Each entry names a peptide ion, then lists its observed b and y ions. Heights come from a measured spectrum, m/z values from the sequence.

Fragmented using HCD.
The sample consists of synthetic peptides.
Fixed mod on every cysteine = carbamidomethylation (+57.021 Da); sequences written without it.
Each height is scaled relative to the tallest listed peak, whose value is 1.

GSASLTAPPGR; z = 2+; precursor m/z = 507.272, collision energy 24
{145.061, 0.01} "b(2)"
{303.130, 0.08} "b(4)"
{329.193, 0.03} "y(3)"
{356.211, 0.01} "y(7)^2+"
{399.727, 0.01} "y(8)^2+"
{416.214, 0.11} "b(5)"
{426.246, 1.00} "y(4)"
{435.246, 0.01} "y(9)^2+"
{497.283, 0.41} "y(5)"
{517.262, 0.07} "b(6)"
{588.299, 0.12} "b(7)"
{598.331, 0.78} "y(6)"
{711.415, 0.13} "y(7)"
{798.447, 0.07} "y(8)"

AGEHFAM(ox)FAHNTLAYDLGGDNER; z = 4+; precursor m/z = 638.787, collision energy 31
{175.119, 0.05} "y(1)"
{304.162, 0.01} "y(2)"
{324.141, 0.02} "y(6)^2+"
{380.683, 0.03} "y(7)^2+"
{395.167, 0.04} "b(4)"
{418.204, 0.15} "y(3)"
{533.231, 0.07} "y(4)"
{542.236, 0.05} "b(5)"
{558.240, 0.03} "b(10)^2+"
{590.253, 0.29} "y(5)"
{613.273, 0.01} "b(6)"
{615.261, 0.11} "b(11)^2+"
{647.274, 1.00} "y(6)"
{665.785, 0.28} "b(12)^2+"
{722.327, 0.24} "b(13)^2+"
{757.846, 0.44} "b(14)^2+"
{760.358, 0.13} "y(7)"
{839.378, 0.03} "b(15)^2+"
{875.385, 0.09} "y(8)"
{896.891, 0.32} "b(16)^2+"
{978.414, 0.04} "b(9)"
{1115.473, 0.03} "b(10)"

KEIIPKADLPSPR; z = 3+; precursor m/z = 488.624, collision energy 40
{175.119, 0.13} "y(1)"
{228.632, 0.12} "y(4)^2+"
{258.145, 0.10} "b(2)"
{272.172, 0.13} "y(2)"
{359.204, 0.13} "y(3)"
{371.229, 0.14} "b(3)"
{442.253, 0.08} "y(8)^2+"
{448.266, 0.02} "b(8)^2+"
{456.257, 1.00} "y(4)"
{484.313, 0.18} "b(4)"
{490.780, 0.19} "y(9)^2+"
{547.322, 0.02} "y(10)^2+"
{569.341, 0.66} "y(5)"
{581.366, 0.02} "b(5)"
{684.367, 0.23} "y(6)"
{755.405, 0.32} "y(7)"
{780.498, 0.01} "b(7)"
{883.500, 0.09} "y(8)"
{895.525, 0.01} "b(8)"
{980.552, 0.22} "y(9)"

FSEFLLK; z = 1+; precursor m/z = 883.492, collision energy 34
{147.113, 0.19} "y(1)"
{235.108, 0.21} "b(2)"
{260.197, 0.28} "y(2)"
{364.150, 1.00} "b(3)"
{373.281, 0.31} "y(3)"
{511.219, 0.57} "b(4)"
{520.349, 0.28} "y(4)"
{624.303, 0.26} "b(5)"
{649.392, 0.10} "y(5)"
{736.424, 0.06} "y(6)"

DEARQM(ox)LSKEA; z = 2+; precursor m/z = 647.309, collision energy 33
{219.098, 0.10} "y(2)"
{245.077, 0.22} "b(2)"
{300.640, 0.02} "b(5)^2+"
{316.114, 0.03} "b(3)"
{347.193, 0.39} "y(3)"
{374.158, 0.17} "b(6)^2+"
{430.700, 0.05} "b(7)^2+"
{434.225, 0.19} "y(4)"
{472.215, 0.10} "b(4)"
{474.216, 0.12} "b(8)^2+"
{489.755, 0.03} "y(8)^2+"
{525.274, 0.22} "y(9)^2+"
{538.264, 0.11} "b(9)^2+"
{547.309, 0.03} "y(5)"
{589.795, 0.17} "y(10)^2+"
{600.274, 0.08} "b(5)"
{602.785, 1.00} "b(10)^2+"
{747.309, 0.13} "b(6)"
{860.393, 0.26} "b(7)"
{947.425, 0.41} "b(8)"
{1075.520, 0.07} "b(9)"

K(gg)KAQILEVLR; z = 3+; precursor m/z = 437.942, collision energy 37
{175.119, 0.55} "y(1)"
{288.203, 0.15} "y(2)"
{371.240, 0.03} "b(2)"
{387.271, 0.43} "y(3)"
{442.277, 0.06} "b(3)"
{516.314, 1.00} "y(4)"
{570.336, 0.13} "b(4)"
{629.398, 0.64} "y(5)"
{683.420, 0.08} "b(5)"
{742.482, 0.11} "y(6)"
{870.541, 0.06} "y(7)"
{941.578, 0.24} "y(8)"
{1069.673, 0.08} "y(9)"

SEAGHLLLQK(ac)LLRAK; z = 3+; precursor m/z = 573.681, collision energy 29
{147.113, 0.04} "y(1)"
{217.082, 0.30} "b(2)"
{218.150, 0.01} "y(2)"
{288.119, 0.04} "b(3)"
{300.713, 0.03} "y(5)^2+"
{354.687, 0.02} "b(7)^2+"
{374.251, 0.08} "y(3)"
{385.766, 0.06} "y(6)^2+"
{449.795, 0.04} "y(7)^2+"
{482.199, 0.04} "b(5)"
{487.335, 0.16} "y(4)"
{506.337, 0.09} "y(8)^2+"
{560.311, 0.11} "b(10)^2+"
{562.879, 0.05} "y(9)^2+"
{595.283, 0.05} "b(6)"
{600.419, 0.18} "y(5)"
{619.421, 0.14} "y(10)^2+"
{687.951, 0.13} "y(11)^2+"
{708.367, 0.13} "b(7)"
{716.462, 0.33} "y(12)^2+"
{751.446, 0.09} "b(13)^2+"
{751.980, 1.00} "y(13)^2+"
{770.525, 0.22} "y(6)"
{786.965, 0.04} "b(14)^2+"
{816.501, 0.08} "y(14)^2+"
{821.452, 0.12} "b(8)"
{898.583, 0.10} "y(7)"
{1011.667, 0.05} "y(8)"
{1119.616, 0.02} "b(10)"
{1124.751, 0.04} "y(9)"

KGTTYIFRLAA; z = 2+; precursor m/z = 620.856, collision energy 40
{161.092, 0.05} "y(2)"
{186.124, 0.34} "b(2)"
{274.176, 0.02} "y(3)"
{388.219, 0.03} "b(4)"
{430.277, 0.16} "y(4)"
{484.272, 0.07} "b(8)^2+"
{551.282, 0.05} "b(5)"
{576.332, 0.02} "b(10)^2+"
{577.346, 0.51} "y(5)"
{664.366, 0.09} "b(6)"
{690.430, 0.62} "y(6)"
{811.435, 0.04} "b(7)"
{853.493, 0.68} "y(7)"
{954.541, 0.49} "y(8)"
{967.536, 0.02} "b(8)"
{1055.588, 0.33} "y(9)"
{1112.610, 1.00} "y(10)"

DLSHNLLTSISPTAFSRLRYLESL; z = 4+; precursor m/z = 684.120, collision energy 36
{110.071, 0.06} "imm. H"
{132.102, 0.08} "y(1)"
{219.134, 0.03} "y(2)"
{229.118, 0.07} "b(2)"
{284.130, 0.02} "b(5)^2+"
{340.672, 0.04} "b(6)^2+"
{397.214, 0.05} "b(7)^2+"
{447.738, 0.06} "b(8)^2+"
{453.209, 0.04} "b(4)"
{518.288, 0.16} "y(13)^3+"
{547.298, 0.02} "y(14)^3+"
{567.252, 0.16} "b(5)"
{591.312, 0.03} "b(11)^2+"
{642.359, 0.02} "y(10)^2+"
{677.878, 0.05} "y(11)^2+"
{680.336, 0.42} "b(6)"
{728.401, 0.13} "y(12)^2+"
{776.928, 0.86} "y(13)^2+"
{793.420, 0.18} "b(7)"
{820.444, 1.00} "y(14)^2+"
{876.986, 0.21} "y(15)^2+"
{893.509, 0.01} "y(7)"
{894.468, 0.03} "b(8)"
{920.502, 0.25} "y(16)^2+"
{971.026, 0.31} "y(17)^2+"
{981.500, 0.04} "b(9)"
{1027.568, 0.02} "y(18)^2+"